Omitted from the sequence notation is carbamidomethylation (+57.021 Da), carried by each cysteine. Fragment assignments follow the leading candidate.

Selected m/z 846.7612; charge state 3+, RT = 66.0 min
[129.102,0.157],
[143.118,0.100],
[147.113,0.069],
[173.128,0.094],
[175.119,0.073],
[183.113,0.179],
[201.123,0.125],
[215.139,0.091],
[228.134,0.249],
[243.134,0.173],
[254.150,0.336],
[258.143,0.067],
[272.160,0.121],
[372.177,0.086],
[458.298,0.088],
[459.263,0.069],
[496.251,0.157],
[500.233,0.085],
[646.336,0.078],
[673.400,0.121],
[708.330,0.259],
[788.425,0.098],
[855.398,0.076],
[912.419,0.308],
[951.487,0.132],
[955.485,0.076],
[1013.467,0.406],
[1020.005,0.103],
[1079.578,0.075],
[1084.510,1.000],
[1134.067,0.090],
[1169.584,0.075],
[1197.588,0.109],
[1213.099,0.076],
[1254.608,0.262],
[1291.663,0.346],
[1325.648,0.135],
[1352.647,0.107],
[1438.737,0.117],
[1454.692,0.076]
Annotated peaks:
| m/z | ion |
|---|---|
| 173.13 | a2 |
| 175.12 | y1 |
| 183.11 | b2-H2O |
| 201.12 | b2 |
| 215.14 | TI internal |
| 254.15 | b3-H2O |
| 258.14 | EK internal |
| 272.16 | b3 |
| 459.26 | y4 |
| 646.34 | y11++ |
| 673.40 | y6 |
| 788.43 | y7 |
| 951.49 | y8 |
| 955.49 | y16++ |
| 1020.01 | y17++ |
| 1079.58 | y9 |
| 1134.07 | y19++ |
| 1169.58 | y20++ |
| 1213.10 | y21++ |
| 1291.66 | y11 |
| 1438.74 | y12 |
Match: LSAVEEDVEKFPDKYDTIVGQR
Match probability: 99%
Other candidates: nothing close
Modified residues: none | Calculated mass: 2537.2649 Da | Explained intensity: 39% | Bonds covered: 13 of 21 | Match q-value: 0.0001 | Protein match: ABC-type multidrug transport system, ATPase and permease component (Ferpe_1356, H9UD40) | Residues: 472-493

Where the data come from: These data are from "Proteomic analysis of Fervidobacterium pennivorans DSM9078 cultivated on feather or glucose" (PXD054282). The sample derives from Fervidobacterium pennivorans DSM 9078. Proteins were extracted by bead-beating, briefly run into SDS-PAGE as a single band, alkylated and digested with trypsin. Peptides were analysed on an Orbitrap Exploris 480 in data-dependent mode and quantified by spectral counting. enzyme=trypsin. Mass spectrometer: Orbitrap Exploris 480.